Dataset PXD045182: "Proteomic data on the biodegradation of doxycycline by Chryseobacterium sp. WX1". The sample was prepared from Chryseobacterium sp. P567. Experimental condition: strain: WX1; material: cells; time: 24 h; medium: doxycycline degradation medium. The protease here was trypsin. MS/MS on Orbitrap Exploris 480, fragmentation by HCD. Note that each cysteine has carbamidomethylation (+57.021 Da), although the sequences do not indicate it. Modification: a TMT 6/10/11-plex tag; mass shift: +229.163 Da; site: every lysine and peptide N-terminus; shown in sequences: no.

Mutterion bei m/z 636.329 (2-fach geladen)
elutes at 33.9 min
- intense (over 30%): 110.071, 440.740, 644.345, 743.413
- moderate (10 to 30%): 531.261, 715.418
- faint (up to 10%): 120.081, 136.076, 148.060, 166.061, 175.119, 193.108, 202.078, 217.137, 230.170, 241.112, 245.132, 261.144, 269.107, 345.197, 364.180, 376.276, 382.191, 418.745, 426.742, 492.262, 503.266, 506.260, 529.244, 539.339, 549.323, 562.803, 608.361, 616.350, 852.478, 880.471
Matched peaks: 148.06 -> y1 +E, 261.14 -> y2 +L, 529.24 -> y4 +HM, 345.20 -> b1 +D, 531.26 -> b3 +GE, 644.35 -> b4 +L, 743.41 -> b5 +V, 880.47 -> b6 +H, 440.74 -> b6^2+, 506.26 -> b7^2+ +M, 562.80 -> b8^2+ +L, 503.27 -> a3, 616.35 -> a4, 715.42 -> a5, 852.48 -> a6, 217.14 -> internal ML-28, 241.11 -> internal HM-28, 245.13 -> internal ML, 269.11 -> internal HM, 382.19 -> internal HML, 110.07 -> H immonium, 230.17 -> whole tag
Assignment: DGELVHMLE (99%)
Modified residues: only the fixed ones
Monoisotopic mass: 1270.6430 Da
Explained intensity: 90%
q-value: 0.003
Measured neutral mass: 1270.643 Da
Cleavage: one end was not made by the enzyme